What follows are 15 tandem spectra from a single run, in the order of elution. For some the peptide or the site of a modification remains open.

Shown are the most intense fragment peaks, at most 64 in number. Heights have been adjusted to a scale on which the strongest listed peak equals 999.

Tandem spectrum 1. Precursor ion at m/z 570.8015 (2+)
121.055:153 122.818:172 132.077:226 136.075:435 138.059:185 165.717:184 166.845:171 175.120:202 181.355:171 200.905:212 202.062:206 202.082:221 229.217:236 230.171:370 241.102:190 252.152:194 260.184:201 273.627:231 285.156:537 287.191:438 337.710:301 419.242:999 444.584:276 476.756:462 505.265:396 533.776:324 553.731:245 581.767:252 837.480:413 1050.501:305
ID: none found
Neutral mass: 1139.588 Da

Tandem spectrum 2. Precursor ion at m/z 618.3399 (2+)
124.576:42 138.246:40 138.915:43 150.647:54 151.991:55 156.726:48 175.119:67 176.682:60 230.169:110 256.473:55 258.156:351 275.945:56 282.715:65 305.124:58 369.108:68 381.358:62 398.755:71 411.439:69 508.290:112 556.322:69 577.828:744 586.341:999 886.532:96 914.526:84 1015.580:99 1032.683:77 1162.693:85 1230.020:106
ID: unknown
Neutral mass: 1234.665 Da

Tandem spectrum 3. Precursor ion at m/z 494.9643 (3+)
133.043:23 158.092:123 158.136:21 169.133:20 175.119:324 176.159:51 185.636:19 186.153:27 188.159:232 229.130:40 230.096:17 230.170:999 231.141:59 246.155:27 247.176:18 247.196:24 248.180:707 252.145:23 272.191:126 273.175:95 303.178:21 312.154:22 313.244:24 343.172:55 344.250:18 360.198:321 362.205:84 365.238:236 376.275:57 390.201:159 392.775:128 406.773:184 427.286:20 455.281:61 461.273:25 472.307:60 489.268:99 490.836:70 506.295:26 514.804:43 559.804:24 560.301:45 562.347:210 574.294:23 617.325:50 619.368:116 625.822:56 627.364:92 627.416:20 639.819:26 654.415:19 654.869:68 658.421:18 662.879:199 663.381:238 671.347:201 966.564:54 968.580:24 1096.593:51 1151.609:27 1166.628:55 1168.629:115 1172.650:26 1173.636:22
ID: no peptide assigned
Neutral mass: 1481.871 Da

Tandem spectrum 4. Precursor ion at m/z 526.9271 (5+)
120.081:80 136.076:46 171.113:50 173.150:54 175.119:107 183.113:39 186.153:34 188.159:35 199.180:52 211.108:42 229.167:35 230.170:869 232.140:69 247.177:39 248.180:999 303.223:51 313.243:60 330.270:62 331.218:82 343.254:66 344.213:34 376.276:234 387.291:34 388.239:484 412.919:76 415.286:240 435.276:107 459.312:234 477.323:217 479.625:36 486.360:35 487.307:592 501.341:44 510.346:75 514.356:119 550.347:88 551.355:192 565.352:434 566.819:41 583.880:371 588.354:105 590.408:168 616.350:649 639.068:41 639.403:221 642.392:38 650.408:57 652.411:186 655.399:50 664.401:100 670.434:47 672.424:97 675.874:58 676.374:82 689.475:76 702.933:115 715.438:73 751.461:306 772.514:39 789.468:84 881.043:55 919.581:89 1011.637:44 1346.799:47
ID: not identified
Neutral mass: 2629.599 Da

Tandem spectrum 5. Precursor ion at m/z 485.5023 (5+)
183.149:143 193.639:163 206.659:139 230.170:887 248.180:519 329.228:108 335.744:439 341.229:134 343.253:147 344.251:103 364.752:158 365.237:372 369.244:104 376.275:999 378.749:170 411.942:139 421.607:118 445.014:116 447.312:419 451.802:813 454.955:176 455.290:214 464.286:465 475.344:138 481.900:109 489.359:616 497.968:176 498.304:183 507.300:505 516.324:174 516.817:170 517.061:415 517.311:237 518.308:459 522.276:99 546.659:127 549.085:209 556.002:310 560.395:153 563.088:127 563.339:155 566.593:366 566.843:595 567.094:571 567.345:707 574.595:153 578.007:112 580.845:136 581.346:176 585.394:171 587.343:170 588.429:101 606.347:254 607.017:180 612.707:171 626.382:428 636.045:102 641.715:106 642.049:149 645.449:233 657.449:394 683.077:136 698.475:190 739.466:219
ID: none found
Neutral mass: 2422.475 Da

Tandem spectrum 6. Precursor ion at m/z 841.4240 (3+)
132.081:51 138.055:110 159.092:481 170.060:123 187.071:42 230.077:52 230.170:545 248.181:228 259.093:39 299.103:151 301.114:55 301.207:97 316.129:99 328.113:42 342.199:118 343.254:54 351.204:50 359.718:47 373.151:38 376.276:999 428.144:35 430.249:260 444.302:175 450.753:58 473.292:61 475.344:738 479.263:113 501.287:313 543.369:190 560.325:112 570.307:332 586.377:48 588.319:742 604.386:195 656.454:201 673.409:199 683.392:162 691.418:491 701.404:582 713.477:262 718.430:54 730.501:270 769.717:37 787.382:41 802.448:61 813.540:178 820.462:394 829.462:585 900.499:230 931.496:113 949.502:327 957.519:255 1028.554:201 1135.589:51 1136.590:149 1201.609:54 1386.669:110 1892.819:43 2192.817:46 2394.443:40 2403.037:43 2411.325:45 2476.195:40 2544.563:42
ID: no reliable match
Neutral mass: 2521.250 Da

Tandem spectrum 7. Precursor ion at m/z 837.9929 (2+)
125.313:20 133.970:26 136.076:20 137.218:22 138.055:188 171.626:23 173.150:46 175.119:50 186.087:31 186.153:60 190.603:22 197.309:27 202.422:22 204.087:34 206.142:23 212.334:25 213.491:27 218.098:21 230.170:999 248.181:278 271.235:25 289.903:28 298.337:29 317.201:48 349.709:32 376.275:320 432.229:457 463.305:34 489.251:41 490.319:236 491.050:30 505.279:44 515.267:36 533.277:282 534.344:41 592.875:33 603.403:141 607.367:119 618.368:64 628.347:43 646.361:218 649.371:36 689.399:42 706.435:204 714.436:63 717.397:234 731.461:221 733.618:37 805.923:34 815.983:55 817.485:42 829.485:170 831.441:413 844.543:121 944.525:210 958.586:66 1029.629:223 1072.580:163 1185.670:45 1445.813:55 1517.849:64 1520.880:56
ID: [TMT6plex]-SDTIANIQLNK[TMT6plex]
Conf.: almost certain, 99%
Modified residues: a TMT 6/10/11-plex tag on the N-terminus and a TMT 6/10/11-plex tag on K11; Mass error: -0.3 ppm; Backbone bonds with an ion: 10 of 10; Neutral mass: 1673.971 Da
Marked peaks: 186.087 -> int(AN), 230.170 -> tag ion, 317.201 -> b(1), 376.275 -> y(1), 432.229 -> b(2), 490.319 -> y(2), 505.279 -> a(3), 515.267 -> b(3)-H2O, 533.277 -> b(3), 603.403 -> y(3), 618.368 -> a(4), 628.347 -> b(4)-H2O, 646.361 -> b(4), 689.399 -> a(5), 714.436 -> y(4)-NH3, 717.397 -> b(5), 731.461 -> y(4), 829.485 -> parent-NH3++, 831.441 -> b(6), 844.543 -> y(5), 944.525 -> b(7), 958.586 -> y(6), 1029.629 -> y(7), 1072.580 -> b(8), 1185.670 -> b(9)

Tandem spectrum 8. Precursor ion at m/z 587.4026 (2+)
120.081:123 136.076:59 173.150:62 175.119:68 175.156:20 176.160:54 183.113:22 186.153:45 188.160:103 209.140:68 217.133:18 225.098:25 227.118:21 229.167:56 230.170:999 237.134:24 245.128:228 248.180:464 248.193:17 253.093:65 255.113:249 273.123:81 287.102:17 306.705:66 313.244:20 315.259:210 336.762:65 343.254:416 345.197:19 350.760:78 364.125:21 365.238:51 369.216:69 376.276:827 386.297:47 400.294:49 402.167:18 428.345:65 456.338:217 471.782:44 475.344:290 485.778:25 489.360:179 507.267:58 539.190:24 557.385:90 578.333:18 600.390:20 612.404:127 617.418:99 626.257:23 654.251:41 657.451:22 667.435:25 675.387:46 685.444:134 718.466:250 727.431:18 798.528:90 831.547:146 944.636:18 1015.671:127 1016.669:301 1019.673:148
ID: [TMT6plex]-LITAGIK[TMT6plex]
Conf.: about even, 60%
Neutral mass: 1172.791 Da
Marked peaks: 230.170 -> tag ion, 315.259 -> a(1), 343.254 -> b(1), 376.276 -> y(1), 428.345 -> a(2), 456.338 -> b(2), 489.360 -> y(2), 557.385 -> b(3), 600.390 -> y(4)-NH3, 617.418 -> y(4), 657.451 -> a(5), 667.435 -> b(5)-H2O, 685.444 -> b(5), 718.466 -> y(5), 798.528 -> b(6), 831.547 -> y(6)

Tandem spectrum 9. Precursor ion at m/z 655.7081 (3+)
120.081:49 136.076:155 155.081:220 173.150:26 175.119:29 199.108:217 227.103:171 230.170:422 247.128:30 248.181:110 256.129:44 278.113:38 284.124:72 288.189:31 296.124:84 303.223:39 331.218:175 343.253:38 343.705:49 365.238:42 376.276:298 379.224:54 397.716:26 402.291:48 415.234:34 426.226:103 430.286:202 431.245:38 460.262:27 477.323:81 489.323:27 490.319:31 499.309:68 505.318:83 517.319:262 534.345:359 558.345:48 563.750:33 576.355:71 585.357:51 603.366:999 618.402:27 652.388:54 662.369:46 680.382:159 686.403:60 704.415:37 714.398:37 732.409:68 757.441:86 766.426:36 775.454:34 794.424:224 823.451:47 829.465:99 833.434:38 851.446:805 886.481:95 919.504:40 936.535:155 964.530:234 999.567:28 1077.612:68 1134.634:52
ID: no confident match
Neutral mass: 1964.102 Da
Part of the spectrum fits: [TMT6plex]-ISQQALSAYAQAEK[TMT6plex], charge 3, m/z 656.04; its peaks: 376.276 -> y(1), 430.286 -> b(2), 505.318 -> y(2), 558.345 -> b(3), 576.355 -> y(3), 686.403 -> b(4), 704.415 -> y(4), 757.441 -> b(5), 775.454 -> y(5)

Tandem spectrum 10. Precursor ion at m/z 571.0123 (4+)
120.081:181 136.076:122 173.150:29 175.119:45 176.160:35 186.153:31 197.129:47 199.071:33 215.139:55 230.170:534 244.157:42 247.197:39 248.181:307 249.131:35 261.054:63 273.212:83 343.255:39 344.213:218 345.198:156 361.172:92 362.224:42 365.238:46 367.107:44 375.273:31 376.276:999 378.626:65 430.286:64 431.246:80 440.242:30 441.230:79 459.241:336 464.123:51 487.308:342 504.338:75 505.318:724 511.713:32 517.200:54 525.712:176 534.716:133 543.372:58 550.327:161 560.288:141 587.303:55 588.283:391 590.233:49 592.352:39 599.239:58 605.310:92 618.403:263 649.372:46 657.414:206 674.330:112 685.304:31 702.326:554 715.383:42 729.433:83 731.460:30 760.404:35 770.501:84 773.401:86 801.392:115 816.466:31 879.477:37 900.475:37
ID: none found
Neutral mass: 2280.020 Da

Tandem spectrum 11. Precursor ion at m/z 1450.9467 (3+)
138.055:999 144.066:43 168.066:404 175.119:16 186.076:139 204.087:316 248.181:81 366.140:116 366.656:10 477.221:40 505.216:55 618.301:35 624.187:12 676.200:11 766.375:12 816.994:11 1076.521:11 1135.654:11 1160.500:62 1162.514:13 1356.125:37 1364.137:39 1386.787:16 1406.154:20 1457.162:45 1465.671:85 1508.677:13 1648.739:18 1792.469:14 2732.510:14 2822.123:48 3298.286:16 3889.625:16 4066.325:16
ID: no reliable match
Neutral mass: 4349.818 Da

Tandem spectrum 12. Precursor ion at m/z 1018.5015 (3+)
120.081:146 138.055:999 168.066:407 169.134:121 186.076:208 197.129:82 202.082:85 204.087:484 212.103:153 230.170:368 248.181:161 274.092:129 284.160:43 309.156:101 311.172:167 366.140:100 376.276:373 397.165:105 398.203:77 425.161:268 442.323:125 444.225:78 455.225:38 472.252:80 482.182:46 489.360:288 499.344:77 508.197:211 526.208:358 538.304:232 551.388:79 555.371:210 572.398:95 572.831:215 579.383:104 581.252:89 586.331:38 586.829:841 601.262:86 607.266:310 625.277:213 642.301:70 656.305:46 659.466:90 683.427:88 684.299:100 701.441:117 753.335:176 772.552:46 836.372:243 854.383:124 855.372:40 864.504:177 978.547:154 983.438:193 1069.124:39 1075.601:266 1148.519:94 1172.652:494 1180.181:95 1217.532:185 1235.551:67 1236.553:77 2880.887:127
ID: [Acetyl]-MNHTVQTFFSPVNSGQPPNYEM[Oxidation]LK[TMT6plex]
Conf.: highly likely, 90%
Modified residues: acetylation on the N-terminus, oxidation on M22 and a TMT 6/10/11-plex tag on K24; Mass error: +6.6 ppm; Backbone bonds with an ion: 9 of 23; Neutral mass: 3052.483 Da
Marked peaks: 120.081 -> immonium F, 230.170 -> tag ion, 284.160 -> int(SPV), 309.156 -> int(PPN), 311.172 -> int(PVN), 376.276 -> y(1), 397.165 -> a(3), 398.203 -> int(SPVN), 425.161 -> b(3), 455.225 -> int(PVNSG), 489.360 -> y(2), 508.197 -> b(4)-H2O, 526.208 -> b(4), 572.398 -> y(3)-CH4SO, 601.262 -> int(PPNYE), 607.266 -> b(5)-H2O, 625.277 -> b(5), 701.441 -> y(4)-CH4SO, 753.335 -> b(6), 836.372 -> b(7)-H2O, 854.383 -> b(7), 864.504 -> y(5)-CH4SO, 978.547 -> y(6)-CH4SO, 983.438 -> b(8)-H2O, 1075.601 -> y(7)-CH4SO, 1148.519 -> b(9), 1172.652 -> y(8)-CH4SO, 1217.532 -> b(10)-H2O, 1235.551 -> b(10), 1236.553 -> b(10) isotope

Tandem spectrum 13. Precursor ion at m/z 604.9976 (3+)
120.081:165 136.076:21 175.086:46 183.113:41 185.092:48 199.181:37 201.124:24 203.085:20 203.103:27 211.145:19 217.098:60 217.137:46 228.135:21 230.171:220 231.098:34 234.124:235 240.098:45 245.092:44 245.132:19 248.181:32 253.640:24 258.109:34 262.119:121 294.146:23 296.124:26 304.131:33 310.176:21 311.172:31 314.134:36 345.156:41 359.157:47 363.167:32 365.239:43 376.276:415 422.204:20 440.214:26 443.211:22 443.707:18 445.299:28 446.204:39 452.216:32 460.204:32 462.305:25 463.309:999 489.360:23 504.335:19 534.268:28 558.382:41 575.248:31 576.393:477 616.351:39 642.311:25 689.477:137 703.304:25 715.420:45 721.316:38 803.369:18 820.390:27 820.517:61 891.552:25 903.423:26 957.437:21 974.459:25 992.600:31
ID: not identified
Neutral mass: 1811.971 Da

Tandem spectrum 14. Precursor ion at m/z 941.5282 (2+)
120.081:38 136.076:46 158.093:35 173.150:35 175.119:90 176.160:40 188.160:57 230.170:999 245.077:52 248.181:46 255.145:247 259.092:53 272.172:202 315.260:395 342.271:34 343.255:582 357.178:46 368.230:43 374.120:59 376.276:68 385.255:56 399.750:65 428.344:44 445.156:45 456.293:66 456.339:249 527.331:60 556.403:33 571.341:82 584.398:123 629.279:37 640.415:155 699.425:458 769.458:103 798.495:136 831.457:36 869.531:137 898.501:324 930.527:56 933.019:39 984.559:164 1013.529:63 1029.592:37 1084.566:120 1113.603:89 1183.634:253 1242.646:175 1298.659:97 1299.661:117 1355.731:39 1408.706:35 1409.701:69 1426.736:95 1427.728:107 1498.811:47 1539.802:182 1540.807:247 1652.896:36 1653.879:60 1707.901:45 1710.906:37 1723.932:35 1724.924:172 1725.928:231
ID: [TMT6plex]-ILQDVADEEIAALPR
Conf.: almost certain, 99%
Modified residues: a TMT 6/10/11-plex tag on the N-terminus; Mass error: +0.4 ppm; Backbone bonds with an ion: 14 of 14; Neutral mass: 1881.042 Da
Marked peaks: 158.093 -> y(1)-NH3, 175.119 -> y(1), 230.170 -> tag ion, 245.077 -> int(DE), 255.145 -> y(2)-NH3, 259.092 -> int(EE), 272.172 -> y(2), 315.260 -> a(1), 343.255 -> b(1), 357.178 -> int(LQD), 368.230 -> y(3)-NH3, 374.120 -> int(DEE), 385.255 -> y(3), 428.344 -> a(2), 445.156 -> int(ADEE), 456.293 -> y(4), 456.339 -> b(2), 527.331 -> y(5), 556.403 -> a(3), 584.398 -> b(3), 640.415 -> y(6), 699.425 -> b(4), 769.458 -> y(7), 798.495 -> b(5), 869.531 -> b(6), 898.501 -> y(8), 933.019 -> parent-NH3++, 984.559 -> b(7), 1013.529 -> y(9), 1084.566 -> y(10), 1113.603 -> b(8), 1183.634 -> y(11), 1242.646 -> b(9), 1298.659 -> y(12), 1299.661 -> y(12) isotope, 1355.731 -> b(10), 1408.706 -> y(13)-H2O, 1409.701 -> y(13)-NH3, 1539.802 -> y(14), 1540.807 -> y(14) isotope

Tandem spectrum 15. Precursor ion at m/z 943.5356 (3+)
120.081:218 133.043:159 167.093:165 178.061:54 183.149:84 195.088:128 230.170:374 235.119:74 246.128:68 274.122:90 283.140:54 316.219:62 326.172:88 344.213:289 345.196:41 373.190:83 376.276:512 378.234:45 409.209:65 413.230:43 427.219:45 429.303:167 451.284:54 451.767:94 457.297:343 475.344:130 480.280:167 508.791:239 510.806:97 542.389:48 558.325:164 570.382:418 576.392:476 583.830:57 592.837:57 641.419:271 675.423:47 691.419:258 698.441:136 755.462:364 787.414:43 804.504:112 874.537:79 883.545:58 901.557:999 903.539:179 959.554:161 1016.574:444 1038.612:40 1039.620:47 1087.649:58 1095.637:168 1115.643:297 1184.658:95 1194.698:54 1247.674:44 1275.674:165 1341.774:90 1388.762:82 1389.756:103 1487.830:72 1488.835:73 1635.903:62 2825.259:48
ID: [TMT6plex]-NLLAGGFGGVC[Carbamidomethyl]LVFVGHPLDTVK[TMT6plex]
Conf.: almost certain, 99%
Modified residues: a TMT 6/10/11-plex tag on the N-terminus, carbamidomethylation on C11 and a TMT 6/10/11-plex tag on K23; Mass error: +0.9 ppm; Backbone bonds with an ion: 21 of 22; Neutral mass: 2827.585 Da
Marked peaks: 120.081 -> immonium F, 133.043 -> immonium C(cam), 167.093 -> int(GH-CO), 195.088 -> int(GH), 230.170 -> tag ion, 235.119 -> int(HP), 246.128 -> int(C[Carbamidomethyl]L-CO), 274.122 -> int(C[Carbamidomethyl]L), 316.219 -> a(1), 326.172 -> int(PLD), 344.213 -> b(1), 373.190 -> int(VC[Carbamidomethyl]L), 376.276 -> y(1), 427.219 -> int(PLDT), 429.303 -> a(2), 451.284 -> y(6)++, 457.297 -> b(2), 475.344 -> y(2), 510.806 -> y(7)-H2O++, 542.389 -> a(3), 570.382 -> b(3), 576.392 -> y(3), 641.419 -> b(4), 691.419 -> y(4), 698.441 -> b(5), 755.462 -> b(6), 804.504 -> y(5), 883.545 -> y(6)-H2O, 901.557 -> y(6), 959.554 -> b(8), 1016.574 -> b(9), 1038.612 -> y(7), 1039.620 -> y(7) isotope, 1087.649 -> a(10), 1095.637 -> y(8), 1115.643 -> b(10), 1194.698 -> y(9), 1247.674 -> a(11), 1275.674 -> b(11), 1341.774 -> y(10), 1388.762 -> b(12), 1389.756 -> b(12) isotope, 1487.830 -> b(13), 1488.835 -> b(13) isotope

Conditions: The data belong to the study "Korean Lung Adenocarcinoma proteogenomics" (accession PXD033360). The sample comes from Homo sapiens. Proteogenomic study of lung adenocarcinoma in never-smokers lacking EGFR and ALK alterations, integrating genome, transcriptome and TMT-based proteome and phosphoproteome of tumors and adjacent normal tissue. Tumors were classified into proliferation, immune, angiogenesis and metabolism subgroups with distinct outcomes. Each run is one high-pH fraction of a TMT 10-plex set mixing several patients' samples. The digestion used trypsin. For these measurements the instrument was Q Exactive and fragmentation was done by HCD.